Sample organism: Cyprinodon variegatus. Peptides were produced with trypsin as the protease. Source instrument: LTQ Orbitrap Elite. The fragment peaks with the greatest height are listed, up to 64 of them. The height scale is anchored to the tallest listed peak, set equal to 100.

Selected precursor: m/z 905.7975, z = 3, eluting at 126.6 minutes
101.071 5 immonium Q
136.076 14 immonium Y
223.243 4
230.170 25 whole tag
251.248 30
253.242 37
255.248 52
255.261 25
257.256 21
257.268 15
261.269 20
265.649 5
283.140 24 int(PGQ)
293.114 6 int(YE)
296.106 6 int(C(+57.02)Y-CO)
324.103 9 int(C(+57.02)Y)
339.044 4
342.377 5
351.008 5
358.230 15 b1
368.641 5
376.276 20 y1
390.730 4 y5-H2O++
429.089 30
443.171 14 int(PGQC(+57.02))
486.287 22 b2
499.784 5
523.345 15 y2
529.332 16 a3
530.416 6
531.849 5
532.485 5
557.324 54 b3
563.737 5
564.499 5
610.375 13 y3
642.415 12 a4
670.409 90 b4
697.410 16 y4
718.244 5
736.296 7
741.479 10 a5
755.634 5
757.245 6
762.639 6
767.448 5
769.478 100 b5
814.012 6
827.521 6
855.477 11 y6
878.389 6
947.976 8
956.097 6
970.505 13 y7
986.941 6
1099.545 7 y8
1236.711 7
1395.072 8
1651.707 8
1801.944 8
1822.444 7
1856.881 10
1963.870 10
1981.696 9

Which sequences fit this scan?
  (+229.16)-QQAIVPGQC(+57.02)YELEDGTSSFK(+229.16)	99%

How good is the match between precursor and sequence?
The mass error is +2.9 ppm, as the calculated m/z is 905.7949.

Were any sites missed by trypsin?
Zero missed sites.

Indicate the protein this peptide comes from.
Heterogeneous nuclear ribonucleoprotein L2 (A0A3Q2EFL3), residues 391 to 410; the same sequence is also encoded elsewhere (other genes: 1).

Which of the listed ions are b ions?
b1, b2, b3, b4 and b5.